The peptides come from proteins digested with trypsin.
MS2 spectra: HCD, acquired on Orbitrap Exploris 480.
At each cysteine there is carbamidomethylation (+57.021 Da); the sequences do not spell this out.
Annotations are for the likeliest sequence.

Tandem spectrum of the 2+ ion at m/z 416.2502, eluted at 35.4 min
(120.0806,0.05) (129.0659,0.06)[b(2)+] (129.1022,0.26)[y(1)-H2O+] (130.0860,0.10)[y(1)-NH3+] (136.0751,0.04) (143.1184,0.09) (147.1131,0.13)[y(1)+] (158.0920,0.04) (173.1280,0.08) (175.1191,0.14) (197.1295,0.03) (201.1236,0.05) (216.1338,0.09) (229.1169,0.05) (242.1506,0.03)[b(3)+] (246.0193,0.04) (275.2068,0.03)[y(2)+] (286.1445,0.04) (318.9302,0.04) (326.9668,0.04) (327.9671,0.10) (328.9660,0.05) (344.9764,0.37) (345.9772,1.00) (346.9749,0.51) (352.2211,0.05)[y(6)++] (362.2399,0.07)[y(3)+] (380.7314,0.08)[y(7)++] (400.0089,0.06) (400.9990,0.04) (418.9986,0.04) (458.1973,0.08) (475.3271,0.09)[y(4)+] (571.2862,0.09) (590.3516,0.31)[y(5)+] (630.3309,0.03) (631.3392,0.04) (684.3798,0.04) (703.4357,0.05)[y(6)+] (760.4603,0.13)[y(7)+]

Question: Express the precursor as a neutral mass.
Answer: 830.486 Da, from (m/z − 1.00728) × 2.

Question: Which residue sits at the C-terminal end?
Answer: Lysine, i.e. K.

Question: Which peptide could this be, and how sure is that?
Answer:
* AGIDLSKK, 99%

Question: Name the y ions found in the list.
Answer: y1, y2, y3, y4, y5, y6 and y7.

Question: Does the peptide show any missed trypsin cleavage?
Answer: 1: after K7.

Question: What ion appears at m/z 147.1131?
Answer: m/z 147.1131 is assigned as y(1)+, that is, the last residue (K), charge 1+.